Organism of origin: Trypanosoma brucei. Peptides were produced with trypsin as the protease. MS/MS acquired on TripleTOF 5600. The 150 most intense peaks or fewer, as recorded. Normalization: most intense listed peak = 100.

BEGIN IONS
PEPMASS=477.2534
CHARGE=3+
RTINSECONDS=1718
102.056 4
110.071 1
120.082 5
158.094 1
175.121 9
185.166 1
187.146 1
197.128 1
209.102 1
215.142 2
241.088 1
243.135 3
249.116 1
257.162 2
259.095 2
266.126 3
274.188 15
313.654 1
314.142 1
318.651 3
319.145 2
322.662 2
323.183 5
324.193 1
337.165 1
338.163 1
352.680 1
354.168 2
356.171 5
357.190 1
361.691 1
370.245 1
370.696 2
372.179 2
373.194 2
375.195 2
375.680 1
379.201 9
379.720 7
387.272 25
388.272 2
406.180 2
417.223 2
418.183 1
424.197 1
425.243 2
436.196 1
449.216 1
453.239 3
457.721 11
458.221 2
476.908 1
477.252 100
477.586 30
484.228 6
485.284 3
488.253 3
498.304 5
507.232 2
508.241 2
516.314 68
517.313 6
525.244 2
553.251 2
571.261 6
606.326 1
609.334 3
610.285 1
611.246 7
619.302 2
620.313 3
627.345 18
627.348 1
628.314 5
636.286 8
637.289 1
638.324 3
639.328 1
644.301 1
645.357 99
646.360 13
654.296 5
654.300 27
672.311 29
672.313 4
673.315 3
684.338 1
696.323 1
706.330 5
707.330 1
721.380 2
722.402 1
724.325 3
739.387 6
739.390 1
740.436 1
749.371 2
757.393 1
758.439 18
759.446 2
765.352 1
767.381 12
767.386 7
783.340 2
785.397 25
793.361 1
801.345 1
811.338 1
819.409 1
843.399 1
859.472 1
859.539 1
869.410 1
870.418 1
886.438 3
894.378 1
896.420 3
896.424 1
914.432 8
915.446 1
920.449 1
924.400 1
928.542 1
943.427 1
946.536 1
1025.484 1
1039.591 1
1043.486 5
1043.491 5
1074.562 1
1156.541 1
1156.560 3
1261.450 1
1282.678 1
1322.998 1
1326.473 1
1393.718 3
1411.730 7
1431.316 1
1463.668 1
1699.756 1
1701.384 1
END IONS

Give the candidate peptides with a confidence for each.
FAHQSTLEELVR
Estimated probability: 99%

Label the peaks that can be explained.
ion	m/z
imm. E	102.056
imm. H	110.071
imm. F	120.082
y_1-NH3	158.094
y_1	175.121
internal-TL-CO	187.146
internal-TL-H2O	197.128
internal-AH	209.102
internal-TL	215.142
internal-LE	243.135
y_2-NH3	257.162
internal-EE	259.095
internal-HQ	266.126
y_2	274.188
y_5^2+	323.183
internal-AHQ	337.165
b_3-H2O	338.163
internal-LEE-H2O	354.168
b_3	356.171
y_3-NH3	370.245
internal-LEE	372.179
y_6^2+	379.720
y_3	387.272
y_3 M+1	388.272
internal-AHQS	424.197
b_8-NH3^2+	449.216
b_8^2+	457.721
b_8^2+ M+1	458.221
precursor^3+	477.252
precursor^3+ M+1	477.586
b_4	484.228
y_4-H2O	498.304
y_4	516.314
y_4 M+1	517.313
b_5-H2O	553.251
b_5	571.261
y_10^2+	606.326
y_5-H2O	627.345
b_11^2+	628.314
y_5	645.357
y_5 M+1	646.360
b_6-H2O	654.300
b_6	672.311
b_6 M+1	673.315
y_6-H2O	740.436
a_7	757.393
y_6	758.439
y_6 M+1	759.446
b_7-H2O	767.381
b_7	785.397
y_7	859.472
a_8	886.438
b_8-H2O	896.424
b_8	914.432
b_8 M+1	915.446
y_8	946.536
b_9-H2O	1025.484
b_9	1043.486
y_9	1074.562
b_10	1156.560
y_11	1282.678

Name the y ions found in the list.
y1, y2, y3, y4, y5, y6, y7, y8, y9, y10 and y11.

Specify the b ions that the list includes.
b3, b4, b5, b6, b7, b8, b9, b10 and b11.

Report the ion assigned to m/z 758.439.
For m/z 758.439, the assignment is y_6: the last 6 residues (LEELVR), charge 1+.

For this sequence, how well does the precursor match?
Against the calculated m/z of 477.2527, the error is +1.6 ppm.